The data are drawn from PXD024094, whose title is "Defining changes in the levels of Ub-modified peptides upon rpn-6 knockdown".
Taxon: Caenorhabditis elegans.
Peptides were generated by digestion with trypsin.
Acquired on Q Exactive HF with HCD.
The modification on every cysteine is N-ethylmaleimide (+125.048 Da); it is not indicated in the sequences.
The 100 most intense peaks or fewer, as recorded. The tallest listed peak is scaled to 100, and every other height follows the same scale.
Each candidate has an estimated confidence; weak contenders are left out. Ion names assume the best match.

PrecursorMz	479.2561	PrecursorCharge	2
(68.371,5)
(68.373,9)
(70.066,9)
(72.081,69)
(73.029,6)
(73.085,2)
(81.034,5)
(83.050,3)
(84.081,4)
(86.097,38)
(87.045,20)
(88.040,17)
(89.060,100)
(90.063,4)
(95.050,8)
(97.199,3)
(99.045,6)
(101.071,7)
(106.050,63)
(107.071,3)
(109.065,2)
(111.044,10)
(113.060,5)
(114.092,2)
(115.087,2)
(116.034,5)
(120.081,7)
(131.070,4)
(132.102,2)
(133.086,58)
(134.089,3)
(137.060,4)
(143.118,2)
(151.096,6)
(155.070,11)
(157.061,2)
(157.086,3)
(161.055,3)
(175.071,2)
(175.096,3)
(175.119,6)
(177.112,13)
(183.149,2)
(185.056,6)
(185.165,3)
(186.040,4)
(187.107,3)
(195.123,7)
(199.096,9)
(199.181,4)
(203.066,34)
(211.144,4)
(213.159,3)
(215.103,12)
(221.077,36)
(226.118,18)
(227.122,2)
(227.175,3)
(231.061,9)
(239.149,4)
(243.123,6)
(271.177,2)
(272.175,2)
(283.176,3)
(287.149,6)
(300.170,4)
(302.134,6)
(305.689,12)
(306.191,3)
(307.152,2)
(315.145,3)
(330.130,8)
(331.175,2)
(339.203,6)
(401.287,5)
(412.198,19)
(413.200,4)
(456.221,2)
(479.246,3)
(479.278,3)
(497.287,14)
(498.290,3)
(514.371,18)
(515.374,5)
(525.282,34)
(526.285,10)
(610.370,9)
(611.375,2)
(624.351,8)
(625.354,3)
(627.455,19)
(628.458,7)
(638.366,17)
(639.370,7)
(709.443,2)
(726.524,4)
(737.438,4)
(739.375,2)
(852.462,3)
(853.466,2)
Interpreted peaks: imm. P (70.066), imm. V (72.081), imm. V 13C (73.085), imm. L/I (86.097), y1-H2O (88.040), imm. Q (101.071), y1 (106.050), a2 (183.149), y2-H2O (203.066), b2 (211.144), y2 (221.077), y3-H2O (302.134), b3 (339.203), internal PQW (412.198), internal PQW 13C (413.200), a4 (497.287), a4 13C (498.290), b4 (525.282), b4 13C (526.285), a5 (610.370), a5 13C (611.375), internal PQWIV (624.351), internal PQWIV 13C (625.354), b5 (638.366), b5 13C (639.370), a6 (709.443), b6 (737.438), internal PQWIVD (739.375), b7 (852.462), b7 13C (853.466)
Ranked matches:
  IPQWIVDS, 98%
PTMs: none | Elemental formula: C45H68N10O13 | Theoretical neutral mass: 956.4967 Da | Bonds covered: 6 of 7 | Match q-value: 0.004 | Protein match: Vitellogenin-6 (vit-6, P18948) | Location: 1032-1039 | Species: Caenorhabditis elegans | Termini: one end was not made by the enzyme